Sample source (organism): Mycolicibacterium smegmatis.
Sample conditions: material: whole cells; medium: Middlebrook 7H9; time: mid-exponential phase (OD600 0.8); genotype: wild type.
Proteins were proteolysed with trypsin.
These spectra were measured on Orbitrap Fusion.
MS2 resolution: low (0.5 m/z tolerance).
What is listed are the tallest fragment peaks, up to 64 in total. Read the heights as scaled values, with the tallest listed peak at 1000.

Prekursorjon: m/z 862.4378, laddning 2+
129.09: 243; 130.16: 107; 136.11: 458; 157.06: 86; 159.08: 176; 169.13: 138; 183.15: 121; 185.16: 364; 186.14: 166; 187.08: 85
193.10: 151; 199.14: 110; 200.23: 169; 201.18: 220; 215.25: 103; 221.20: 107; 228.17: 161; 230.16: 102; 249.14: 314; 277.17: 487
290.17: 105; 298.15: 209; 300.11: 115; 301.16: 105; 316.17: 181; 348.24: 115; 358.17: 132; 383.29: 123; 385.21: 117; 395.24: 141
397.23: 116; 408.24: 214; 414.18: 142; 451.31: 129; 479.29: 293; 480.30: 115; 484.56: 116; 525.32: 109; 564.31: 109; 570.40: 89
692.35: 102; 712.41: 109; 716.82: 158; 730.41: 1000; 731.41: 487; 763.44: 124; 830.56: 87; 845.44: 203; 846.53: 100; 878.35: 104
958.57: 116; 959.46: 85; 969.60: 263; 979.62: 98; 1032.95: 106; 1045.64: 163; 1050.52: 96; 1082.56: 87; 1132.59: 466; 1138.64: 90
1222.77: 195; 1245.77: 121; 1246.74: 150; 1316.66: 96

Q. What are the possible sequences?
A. YLMAISSLDPTSAGAAR
How sure: 99%

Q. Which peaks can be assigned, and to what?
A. 157.06 y1-H2O; 228.17 y2-H2O; 249.14 a2; 277.17 b2; 408.24 b3; 451.31 a4; 479.29 b4; 480.30 b4 isotope; 564.31 a5; 712.41 y8-H2O; 730.41 y8; 731.41 y8 isotope; 845.44 y9; 846.53 y9 isotope; 958.57 y10; 959.46 y10 isotope; 1045.64 y11; 1132.59 y12; 1245.77 y13; 1316.66 y14

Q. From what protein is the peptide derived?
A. Beta-lactamase (MSMEG_6822, A0R788), residues 271 to 287.

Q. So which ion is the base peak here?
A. m/z 730.41 is assigned as y8, that is, the last 8 residues (PTSAGAAR), charge 1+.

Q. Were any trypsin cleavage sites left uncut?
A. None were missed.

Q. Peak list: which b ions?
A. b2, b3 and b4.